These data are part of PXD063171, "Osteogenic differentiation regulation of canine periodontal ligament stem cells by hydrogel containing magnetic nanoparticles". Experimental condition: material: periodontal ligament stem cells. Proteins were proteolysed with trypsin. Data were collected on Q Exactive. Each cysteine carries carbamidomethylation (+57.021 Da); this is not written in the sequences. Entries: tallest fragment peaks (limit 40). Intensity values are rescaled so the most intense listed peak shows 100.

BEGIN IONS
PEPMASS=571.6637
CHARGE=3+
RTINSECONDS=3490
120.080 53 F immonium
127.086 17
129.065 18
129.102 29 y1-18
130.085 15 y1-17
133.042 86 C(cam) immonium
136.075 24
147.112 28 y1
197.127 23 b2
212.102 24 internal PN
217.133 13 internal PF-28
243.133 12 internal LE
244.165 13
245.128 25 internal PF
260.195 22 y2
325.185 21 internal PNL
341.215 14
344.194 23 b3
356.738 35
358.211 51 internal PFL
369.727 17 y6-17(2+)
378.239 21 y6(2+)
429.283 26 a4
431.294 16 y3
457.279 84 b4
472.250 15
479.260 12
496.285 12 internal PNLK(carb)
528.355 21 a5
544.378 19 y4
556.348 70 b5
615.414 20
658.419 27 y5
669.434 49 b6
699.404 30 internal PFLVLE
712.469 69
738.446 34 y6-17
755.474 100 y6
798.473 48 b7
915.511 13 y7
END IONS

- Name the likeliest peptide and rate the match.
  VPFLVLECPNLK(carb)LK - highly likely, 90%

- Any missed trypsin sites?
  No, none.

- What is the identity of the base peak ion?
  m/z 755.474 = y6; the last 6 residues (PNLKLK), charge 1+.

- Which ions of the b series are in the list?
  b2, b3, b4, b5, b6 and b7.

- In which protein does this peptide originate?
  Oligosaccharyltransferase complex subunit OSTC (OSTC, P86218), residues 7 to 20 (other genes whose proteins hold it: 9).